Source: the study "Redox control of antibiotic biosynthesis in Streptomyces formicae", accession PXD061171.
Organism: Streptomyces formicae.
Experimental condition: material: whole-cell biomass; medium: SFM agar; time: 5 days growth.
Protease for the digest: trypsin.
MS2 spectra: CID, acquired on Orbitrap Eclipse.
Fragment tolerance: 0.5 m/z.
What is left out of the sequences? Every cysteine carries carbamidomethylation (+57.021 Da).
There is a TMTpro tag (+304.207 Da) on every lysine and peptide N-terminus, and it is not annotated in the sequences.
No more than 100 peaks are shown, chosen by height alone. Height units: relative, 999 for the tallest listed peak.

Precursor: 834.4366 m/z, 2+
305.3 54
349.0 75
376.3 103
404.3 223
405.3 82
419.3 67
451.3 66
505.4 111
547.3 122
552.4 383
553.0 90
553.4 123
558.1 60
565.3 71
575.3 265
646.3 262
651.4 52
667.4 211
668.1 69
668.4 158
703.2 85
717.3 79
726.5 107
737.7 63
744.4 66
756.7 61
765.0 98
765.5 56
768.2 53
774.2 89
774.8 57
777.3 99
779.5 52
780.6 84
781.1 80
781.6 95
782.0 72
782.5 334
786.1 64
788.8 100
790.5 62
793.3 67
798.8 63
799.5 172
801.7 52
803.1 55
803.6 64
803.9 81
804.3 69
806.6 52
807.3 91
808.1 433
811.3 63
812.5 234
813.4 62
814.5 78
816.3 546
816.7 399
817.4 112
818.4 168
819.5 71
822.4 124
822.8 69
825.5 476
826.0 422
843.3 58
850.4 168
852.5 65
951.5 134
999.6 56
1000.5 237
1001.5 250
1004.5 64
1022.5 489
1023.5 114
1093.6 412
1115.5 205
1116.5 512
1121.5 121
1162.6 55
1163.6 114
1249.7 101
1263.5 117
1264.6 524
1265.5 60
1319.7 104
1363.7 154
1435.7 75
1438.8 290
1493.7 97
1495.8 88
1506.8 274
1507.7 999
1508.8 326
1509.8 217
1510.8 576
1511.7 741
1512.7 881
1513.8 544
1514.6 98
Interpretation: NQVGFTAAPESSR (prob. 0.99)
Intensity explained: 19%
Peptide ends: one end was not made by the enzyme
Peaks accounted for: y3 +SSR at 349.0, y5 +PE at 575.3, y7 +AA at 717.3, y8 +T at 818.4, y10 +GF at 1022.5, y11 +V at 1121.5, y12 +Q at 1249.7, b1 +N at 419.3, b2 +Q at 547.3, b5 +VGF at 850.4, b6 +T at 951.5, b8 +AA at 1093.6, b10 +PE at 1319.7, b12 +SS at 1493.7, a5 at 822.4, y6 or b3 at 646.3, parent-H2O²⁺ at 825.5, y8 iso1 at 819.5, y10 iso1 at 1023.5